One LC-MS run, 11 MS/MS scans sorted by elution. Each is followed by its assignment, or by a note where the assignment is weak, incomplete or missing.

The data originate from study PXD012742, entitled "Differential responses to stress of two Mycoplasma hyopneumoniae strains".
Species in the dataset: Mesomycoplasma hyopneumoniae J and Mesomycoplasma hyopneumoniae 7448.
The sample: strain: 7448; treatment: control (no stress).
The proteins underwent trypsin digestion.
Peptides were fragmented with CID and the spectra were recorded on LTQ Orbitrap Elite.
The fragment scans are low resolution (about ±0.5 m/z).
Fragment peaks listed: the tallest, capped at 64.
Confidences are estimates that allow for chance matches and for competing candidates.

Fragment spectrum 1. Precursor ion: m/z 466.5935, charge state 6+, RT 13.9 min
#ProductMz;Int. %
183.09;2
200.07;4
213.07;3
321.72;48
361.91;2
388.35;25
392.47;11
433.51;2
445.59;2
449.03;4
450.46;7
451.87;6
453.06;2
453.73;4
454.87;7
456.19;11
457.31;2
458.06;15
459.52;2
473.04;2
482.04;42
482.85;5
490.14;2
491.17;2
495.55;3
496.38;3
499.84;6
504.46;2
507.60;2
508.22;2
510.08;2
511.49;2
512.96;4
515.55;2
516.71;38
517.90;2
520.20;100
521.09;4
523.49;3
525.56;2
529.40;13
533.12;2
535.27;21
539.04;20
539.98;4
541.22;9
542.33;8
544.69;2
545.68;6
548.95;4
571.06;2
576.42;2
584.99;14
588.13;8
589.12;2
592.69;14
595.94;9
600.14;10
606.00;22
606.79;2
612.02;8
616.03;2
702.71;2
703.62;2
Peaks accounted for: no ion series assigned
Matches: none found

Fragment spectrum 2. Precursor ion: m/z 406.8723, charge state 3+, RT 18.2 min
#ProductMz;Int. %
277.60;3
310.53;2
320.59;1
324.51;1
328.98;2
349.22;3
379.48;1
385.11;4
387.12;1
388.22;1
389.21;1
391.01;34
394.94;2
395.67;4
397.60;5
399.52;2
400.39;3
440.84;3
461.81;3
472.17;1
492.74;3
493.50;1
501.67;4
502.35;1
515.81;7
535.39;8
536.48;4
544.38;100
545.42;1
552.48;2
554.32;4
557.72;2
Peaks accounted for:
544.38	y9 2+
535.39	y9-H2O 2+
515.81	y8 2+
554.32	y4
Matches: {"MGSKFNPFYK": "very likely"}

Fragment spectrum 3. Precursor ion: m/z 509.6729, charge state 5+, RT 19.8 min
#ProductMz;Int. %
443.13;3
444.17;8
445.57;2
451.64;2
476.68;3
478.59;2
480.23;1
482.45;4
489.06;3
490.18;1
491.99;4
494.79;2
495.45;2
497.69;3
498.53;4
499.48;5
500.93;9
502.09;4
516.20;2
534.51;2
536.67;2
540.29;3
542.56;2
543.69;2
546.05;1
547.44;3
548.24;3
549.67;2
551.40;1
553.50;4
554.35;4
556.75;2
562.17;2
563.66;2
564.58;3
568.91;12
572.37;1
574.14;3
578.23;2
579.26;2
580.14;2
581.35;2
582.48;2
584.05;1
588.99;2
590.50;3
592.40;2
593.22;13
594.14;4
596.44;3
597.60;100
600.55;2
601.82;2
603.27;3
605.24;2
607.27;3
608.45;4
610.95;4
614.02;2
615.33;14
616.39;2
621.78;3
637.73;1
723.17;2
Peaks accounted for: no ion series assigned
Matches: not identified

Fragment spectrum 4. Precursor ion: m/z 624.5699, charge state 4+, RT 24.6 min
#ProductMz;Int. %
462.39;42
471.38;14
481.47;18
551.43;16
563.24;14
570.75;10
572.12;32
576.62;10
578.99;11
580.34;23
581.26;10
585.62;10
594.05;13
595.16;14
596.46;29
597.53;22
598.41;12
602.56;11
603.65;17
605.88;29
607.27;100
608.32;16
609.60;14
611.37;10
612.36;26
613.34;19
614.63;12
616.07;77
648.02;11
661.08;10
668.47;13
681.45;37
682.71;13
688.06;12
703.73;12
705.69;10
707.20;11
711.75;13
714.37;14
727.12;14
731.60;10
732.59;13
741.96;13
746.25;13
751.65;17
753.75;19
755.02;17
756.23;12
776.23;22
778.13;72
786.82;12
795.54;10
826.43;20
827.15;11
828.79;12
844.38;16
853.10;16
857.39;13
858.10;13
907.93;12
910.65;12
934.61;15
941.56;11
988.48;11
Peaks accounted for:
778.13	b13 2+
681.45	y6
580.34	y5
826.43	b14 2+ or y7-H2O
853.10	y14 2+
844.38	y7
934.61	y15 2+
907.93	b15 2+
941.56	y8
795.54	y13 2+
581.26	y5 13C
Matches: {"LKSSLVYDYQKNDPYTFQASK": "very likely"}

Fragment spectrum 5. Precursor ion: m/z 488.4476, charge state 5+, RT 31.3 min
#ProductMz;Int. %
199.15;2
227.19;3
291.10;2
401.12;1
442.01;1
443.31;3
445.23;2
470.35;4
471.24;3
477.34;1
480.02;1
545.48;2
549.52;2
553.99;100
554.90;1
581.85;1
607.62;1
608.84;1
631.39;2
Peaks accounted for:
553.99	y9 2+
549.52	y4
Matches: {"AELGQTFRAGWNNNSDKNFLR": "long shot"}

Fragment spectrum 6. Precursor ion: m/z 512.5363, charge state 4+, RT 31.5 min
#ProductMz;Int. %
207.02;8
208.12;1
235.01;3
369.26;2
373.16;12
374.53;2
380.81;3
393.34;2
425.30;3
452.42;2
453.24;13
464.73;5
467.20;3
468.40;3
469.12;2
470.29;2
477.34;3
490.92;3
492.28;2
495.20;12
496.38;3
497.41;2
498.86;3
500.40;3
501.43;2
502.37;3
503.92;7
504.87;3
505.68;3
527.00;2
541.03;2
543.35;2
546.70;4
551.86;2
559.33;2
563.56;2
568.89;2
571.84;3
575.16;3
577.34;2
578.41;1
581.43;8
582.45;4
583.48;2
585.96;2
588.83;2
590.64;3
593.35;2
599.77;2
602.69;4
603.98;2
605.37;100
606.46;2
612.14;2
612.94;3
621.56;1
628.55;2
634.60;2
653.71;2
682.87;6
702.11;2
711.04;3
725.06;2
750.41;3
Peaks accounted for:
605.37	y18 3+
495.20	y9 2+
207.02	a2
235.01	b2
Matches: {"SFADKPGLADGFITVPKVGK": "likely"}

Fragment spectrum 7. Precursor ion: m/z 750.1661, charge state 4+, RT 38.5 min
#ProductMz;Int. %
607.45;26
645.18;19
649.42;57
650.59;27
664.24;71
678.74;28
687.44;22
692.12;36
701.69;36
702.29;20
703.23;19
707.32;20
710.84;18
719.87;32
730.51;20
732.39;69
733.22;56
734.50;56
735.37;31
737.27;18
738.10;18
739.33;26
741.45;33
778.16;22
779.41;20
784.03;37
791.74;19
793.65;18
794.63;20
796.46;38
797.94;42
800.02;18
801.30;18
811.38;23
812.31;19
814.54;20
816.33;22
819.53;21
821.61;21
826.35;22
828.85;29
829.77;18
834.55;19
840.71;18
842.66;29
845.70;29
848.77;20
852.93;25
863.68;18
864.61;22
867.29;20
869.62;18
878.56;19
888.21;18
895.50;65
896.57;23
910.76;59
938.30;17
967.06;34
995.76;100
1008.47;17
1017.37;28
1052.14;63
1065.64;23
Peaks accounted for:
995.76	b21 2+
664.24	b21 3+
895.50	y7
1052.14	b22 2+
910.76	b19 2+
649.42	y5
796.46	y6
784.03	b24 3+
967.06	b20 2+ or y28 3+
650.59	y5 13C
896.57	y7 13C
1065.64	y9
687.44	b6
794.63	y15 2+
1008.47	y8
Matches: {"VAKLQFNAGQAKPGPALAGLGIVM[Oxidation]PEFTR": "very likely"}

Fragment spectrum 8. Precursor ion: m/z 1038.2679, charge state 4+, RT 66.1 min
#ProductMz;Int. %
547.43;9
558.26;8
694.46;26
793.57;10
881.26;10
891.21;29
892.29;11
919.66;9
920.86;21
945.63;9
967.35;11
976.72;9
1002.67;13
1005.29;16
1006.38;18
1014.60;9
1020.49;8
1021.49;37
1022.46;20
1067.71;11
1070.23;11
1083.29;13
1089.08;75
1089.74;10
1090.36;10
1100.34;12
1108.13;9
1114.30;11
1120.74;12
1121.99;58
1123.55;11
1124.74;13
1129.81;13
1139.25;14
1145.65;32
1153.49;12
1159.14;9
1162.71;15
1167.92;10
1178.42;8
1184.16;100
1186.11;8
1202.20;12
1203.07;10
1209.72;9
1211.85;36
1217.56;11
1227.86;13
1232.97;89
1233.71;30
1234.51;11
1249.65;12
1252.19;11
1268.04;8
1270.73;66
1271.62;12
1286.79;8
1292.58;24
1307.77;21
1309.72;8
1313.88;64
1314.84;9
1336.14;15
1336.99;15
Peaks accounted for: no ion series assigned
Matches: no confident match

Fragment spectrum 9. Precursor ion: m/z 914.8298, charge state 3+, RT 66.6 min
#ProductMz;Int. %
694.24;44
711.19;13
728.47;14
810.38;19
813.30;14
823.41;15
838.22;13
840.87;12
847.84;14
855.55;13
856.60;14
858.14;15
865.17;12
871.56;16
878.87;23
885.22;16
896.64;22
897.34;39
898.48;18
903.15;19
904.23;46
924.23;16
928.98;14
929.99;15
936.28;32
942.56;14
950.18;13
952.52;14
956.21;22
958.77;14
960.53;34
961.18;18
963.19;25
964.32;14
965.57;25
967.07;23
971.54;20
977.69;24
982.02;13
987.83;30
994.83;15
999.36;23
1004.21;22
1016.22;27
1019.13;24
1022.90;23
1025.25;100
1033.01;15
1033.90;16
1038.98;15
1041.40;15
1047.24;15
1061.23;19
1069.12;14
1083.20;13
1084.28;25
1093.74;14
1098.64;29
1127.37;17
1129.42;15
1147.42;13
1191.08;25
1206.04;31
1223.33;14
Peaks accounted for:
1025.25	b19 2+
694.24	y7
960.53	b18 2+
1206.04	b23 2+
1098.64	b20 2+
1127.37	b21 2+
823.41	y8
1093.74	b11
1223.33	y23 2+
Matches: {"LLAPGTDAIQLLIEEKITEFGSANQA": "likely"}

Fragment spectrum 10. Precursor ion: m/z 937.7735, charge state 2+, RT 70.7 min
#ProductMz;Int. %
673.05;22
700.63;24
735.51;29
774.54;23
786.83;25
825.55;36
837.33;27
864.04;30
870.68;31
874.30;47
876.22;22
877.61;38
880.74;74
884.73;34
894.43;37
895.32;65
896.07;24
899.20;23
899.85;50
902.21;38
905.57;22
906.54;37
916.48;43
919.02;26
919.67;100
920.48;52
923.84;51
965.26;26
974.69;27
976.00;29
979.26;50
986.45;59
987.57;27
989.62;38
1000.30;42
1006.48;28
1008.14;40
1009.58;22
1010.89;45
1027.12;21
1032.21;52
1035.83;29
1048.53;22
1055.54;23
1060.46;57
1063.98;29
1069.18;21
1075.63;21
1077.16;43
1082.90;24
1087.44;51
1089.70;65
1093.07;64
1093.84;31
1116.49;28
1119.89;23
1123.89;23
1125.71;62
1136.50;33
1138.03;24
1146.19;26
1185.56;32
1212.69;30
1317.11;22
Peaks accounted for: no ion series assigned
Matches: unidentified

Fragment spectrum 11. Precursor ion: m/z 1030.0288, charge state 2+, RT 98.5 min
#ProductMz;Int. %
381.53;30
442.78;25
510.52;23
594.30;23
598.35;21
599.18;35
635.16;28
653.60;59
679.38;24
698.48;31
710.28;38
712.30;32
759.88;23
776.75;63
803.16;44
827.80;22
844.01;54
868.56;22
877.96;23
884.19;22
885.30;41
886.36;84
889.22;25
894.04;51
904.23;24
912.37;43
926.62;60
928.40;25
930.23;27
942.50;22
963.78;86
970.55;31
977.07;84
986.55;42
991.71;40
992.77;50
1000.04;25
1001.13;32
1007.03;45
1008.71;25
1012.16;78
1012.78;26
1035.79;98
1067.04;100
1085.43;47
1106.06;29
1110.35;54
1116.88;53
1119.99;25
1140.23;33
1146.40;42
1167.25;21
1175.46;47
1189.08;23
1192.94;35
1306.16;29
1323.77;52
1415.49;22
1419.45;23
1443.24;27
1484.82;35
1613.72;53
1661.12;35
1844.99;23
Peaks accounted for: no ion series assigned
Matches: unassigned